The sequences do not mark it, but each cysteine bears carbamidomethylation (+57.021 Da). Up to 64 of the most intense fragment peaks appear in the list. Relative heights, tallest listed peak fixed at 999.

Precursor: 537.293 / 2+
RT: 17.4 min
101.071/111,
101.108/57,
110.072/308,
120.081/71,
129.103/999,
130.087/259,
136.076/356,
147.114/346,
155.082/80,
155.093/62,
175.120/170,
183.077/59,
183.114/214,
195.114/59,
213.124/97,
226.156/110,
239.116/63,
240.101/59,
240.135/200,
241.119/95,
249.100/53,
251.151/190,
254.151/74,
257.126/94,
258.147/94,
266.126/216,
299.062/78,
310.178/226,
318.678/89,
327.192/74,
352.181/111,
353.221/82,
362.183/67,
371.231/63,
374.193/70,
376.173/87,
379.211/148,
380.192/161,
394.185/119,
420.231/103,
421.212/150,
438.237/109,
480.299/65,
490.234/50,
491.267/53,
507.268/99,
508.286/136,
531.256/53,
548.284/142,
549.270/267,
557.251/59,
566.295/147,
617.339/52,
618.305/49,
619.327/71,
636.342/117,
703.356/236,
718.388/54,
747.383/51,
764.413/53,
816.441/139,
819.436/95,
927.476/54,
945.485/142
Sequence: KELHQQYK, 99%
Formula: C48H76N14O14; Calculated monoisotopic mass: 1072.5665 Da; Matched intensity: 76%; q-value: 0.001; Source protein: Lysine-specific histone demethylase 1A (KDM1A, O60341); Residues: 456-463; Organism: Homo sapiens; Measured neutral mass: 1072.571 Da; Residues whose order the peaks leave open: none
Interpreted peaks:
101.071/111 = imm. Q,
101.108/57 = a1,
110.072/308 = imm. H,
120.081/71 = unassigned,
129.103/999 = y1-H2O,
130.087/259 = y1-NH3,
136.076/356 = imm. Y,
147.114/346 = y1,
155.082/80 = unassigned,
155.093/62 = unassigned,
175.120/170 = unassigned,
183.077/59 = unassigned,
183.114/214 = unassigned,
195.114/59 = unassigned,
213.124/97 = unassigned,
226.156/110 = unassigned,
239.116/63 = unassigned,
240.101/59 = unassigned,
240.135/200 = b2-H2O,
241.119/95 = b2-NH3,
249.100/53 = unassigned,
251.151/190 = LH internal,
254.151/74 = unassigned,
257.126/94 = QQ internal,
258.147/94 = b2,
266.126/216 = HQ internal,
299.062/78 = unassigned,
310.178/226 = y2,
318.678/89 = b5²⁺,
327.192/74 = unassigned,
352.181/111 = y5²⁺,
353.221/82 = b3-H2O,
362.183/67 = ELH-H2O internal,
371.231/63 = b3,
374.193/70 = b6-NH3²⁺,
376.173/87 = unassigned,
379.211/148 = LHQ internal,
380.192/161 = ELH internal,
394.185/119 = HQQ internal,
420.231/103 = unassigned,
421.212/150 = y3-NH3,
438.237/109 = y3,
480.299/65 = a4,
490.234/50 = unassigned,
491.267/53 = b4-NH3,
507.268/99 = LHQQ internal,
508.286/136 = b4,
531.256/53 = unassigned,
548.284/142 = y4-H2O,
549.270/267 = y4-NH3,
557.251/59 = HQQY internal,
566.295/147 = y4,
617.339/52 = unassigned,
618.305/49 = unassigned,
619.327/71 = b5-NH3,
636.342/117 = unassigned,
703.356/236 = y5,
718.388/54 = unassigned,
747.383/51 = b6-NH3,
764.413/53 = b6,
816.441/139 = y6,
819.436/95 = unassigned,
927.476/54 = b7,
945.485/142 = y7

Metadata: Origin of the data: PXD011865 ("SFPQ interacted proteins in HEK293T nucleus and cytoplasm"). The sample was taken from Homo sapiens. The sample: strain: HEK293T; material: cytoplasmic fraction; extract: anti-SFPQ immunoprecipitation. Proteins were digested with trypsin. Recorded with HCD fragmentation (instrument: LTQ Orbitrap Elite).